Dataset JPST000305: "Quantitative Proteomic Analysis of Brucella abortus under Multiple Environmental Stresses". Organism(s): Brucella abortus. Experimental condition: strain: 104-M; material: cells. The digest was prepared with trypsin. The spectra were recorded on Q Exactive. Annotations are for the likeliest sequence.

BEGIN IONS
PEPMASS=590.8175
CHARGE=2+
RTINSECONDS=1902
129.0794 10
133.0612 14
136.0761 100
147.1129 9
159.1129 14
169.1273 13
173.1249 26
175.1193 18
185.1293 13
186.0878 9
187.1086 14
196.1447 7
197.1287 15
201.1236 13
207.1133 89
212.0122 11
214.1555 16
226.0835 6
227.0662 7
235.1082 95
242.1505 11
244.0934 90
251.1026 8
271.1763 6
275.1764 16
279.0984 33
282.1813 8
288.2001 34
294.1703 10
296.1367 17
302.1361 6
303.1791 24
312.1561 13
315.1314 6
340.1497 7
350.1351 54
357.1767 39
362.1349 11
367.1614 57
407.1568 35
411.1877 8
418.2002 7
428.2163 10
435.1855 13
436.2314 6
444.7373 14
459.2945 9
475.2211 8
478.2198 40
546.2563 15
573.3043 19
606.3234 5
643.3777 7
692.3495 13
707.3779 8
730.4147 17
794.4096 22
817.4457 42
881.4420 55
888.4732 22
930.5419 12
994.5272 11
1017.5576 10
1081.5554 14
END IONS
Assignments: {"y1 +K": 147.1129, "y5": 459.2945, "y6 +M(ox)": 606.3234, "y7 +T": 707.3779, "y8 +S": 794.4096, "y9 +S": 881.4420, "y10 +I": 994.5272, "y11 +S": 1081.5554, "b2 +VS": 187.1086, "y7-64": 643.3777, "y8-64": 730.4147, "y9-64": 817.4457, "y11-64": 1017.5576, "b3-18": 282.1813, "a2": 159.1129}
Leading candidate: VSISSTM(ox)GVGVK
Reliability: fairly confident
Alternatives: none found
Mods: oxidation on M7 | Mass error: +3.0 ppm | Share of listed intensity explained: 18% | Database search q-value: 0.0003 | Protein's organism: Brucella abortus | Order not fixed by the main ion series: G8-V11